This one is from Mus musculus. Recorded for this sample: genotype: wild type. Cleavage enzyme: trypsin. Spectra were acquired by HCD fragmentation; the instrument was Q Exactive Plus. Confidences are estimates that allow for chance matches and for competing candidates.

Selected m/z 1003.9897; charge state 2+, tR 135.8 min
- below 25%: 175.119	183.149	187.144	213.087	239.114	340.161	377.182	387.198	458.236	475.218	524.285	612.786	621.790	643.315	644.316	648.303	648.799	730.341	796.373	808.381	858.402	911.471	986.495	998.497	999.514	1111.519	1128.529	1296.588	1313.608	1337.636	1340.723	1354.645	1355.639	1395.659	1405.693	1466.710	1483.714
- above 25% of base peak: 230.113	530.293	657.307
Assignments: 230.113 b2 +QT | 377.182 b3 +F | 1128.529 b10 | 621.790 b11 2+ +N | 1313.608 b12 +A | 657.307 b12 2+ | 1483.714 b14 +VA | 213.087 b2-NH3 | 612.786 b11-H2O 2+ | 1296.588 b12-NH3 | 648.303 b12-H2O 2+ | 648.799 b12-NH3 2+ | 1395.659 b13-NH3
Rank 1: QTFIGHESDINAVAFFPN
Chance of being right: 85%
Modifications: none
Calculated mass: 2005.9534 Da
Mass error: +5.7 ppm
Cleavages seen: 6 of 17
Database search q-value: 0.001
Taxon: Mus musculus
Measured neutral mass: 2005.965 Da
Residues the ladder does not order: Q1-T2, I4-I10, V13-A14, F15-N18